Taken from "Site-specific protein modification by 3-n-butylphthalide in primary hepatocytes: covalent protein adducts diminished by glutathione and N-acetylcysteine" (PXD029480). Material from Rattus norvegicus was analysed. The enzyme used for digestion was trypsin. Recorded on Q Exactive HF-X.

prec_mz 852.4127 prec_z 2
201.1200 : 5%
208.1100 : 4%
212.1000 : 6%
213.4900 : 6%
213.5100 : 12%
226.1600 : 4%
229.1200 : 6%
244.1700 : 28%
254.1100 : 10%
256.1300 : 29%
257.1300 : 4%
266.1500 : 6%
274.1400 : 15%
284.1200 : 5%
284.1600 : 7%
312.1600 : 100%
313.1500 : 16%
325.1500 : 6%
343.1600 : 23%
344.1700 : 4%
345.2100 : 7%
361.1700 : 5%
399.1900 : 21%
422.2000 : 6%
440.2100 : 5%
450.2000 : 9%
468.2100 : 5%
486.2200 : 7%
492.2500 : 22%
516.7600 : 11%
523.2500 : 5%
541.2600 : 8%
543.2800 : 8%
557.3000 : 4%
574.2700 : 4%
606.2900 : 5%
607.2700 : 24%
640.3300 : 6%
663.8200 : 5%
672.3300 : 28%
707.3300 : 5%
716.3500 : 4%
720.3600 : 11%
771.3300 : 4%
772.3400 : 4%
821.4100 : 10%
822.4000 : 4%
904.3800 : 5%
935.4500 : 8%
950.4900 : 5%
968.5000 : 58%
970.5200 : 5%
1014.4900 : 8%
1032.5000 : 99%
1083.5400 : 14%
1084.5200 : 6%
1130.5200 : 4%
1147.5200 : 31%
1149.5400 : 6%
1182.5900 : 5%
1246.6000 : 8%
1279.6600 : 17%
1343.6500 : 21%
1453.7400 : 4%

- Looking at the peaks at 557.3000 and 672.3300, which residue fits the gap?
  Between the peaks lies a gap of 115.0300, matching aspartate (D), for which the residue mass is 115.0269.

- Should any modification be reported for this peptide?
  Yes. Modification(s): oxidation on M13.

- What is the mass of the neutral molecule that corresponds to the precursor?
  Computed: 1702.811 Da. Method: (m/z − 1.00728) × 2.

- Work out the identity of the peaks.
  1032.5000 = y9, 968.5000 = y9-CH4SO, 1147.5200 = y10, 256.1300 = b3-H2O, 244.1700 = y2, 672.3300 = b7, 607.2700 = y5, 343.1600 = b4-H2O, 492.2500 = y4, 1343.6500 = y12, 399.1900 = SPVD internal, 1279.6600 = y12-CH4SO, 313.1500 = PNT internal, 274.1400 = b3, 1083.5400 = y10-CH4SO, 720.3600 = y6, 516.7600 = y9^2+, 821.4100 = y7, 935.4500 = y8, 1246.6000 = y11, 1014.4900 = y9-H2O, 541.2600 = PNTID internal, 543.2800 = y5-CH4SO, 345.2100 = y3, 284.1600 = SPV internal, 229.1200 = ID internal, 266.1500 = SPV-H2O internal, 523.2500 = PVDPN internal, 361.1700 = b4, 707.3300 = y13-NH3^2+, 663.8200 = y12-NH3^2+, 440.2100 = b5-H2O, 557.3000 = b6, 1130.5200 = y10-NH3, 574.2700 = y10^2+

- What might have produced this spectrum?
  SVSSPVDPNTIDM[+15.9949]TPK, probability 0.99

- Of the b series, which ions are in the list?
  b3, b4, b6 and b7.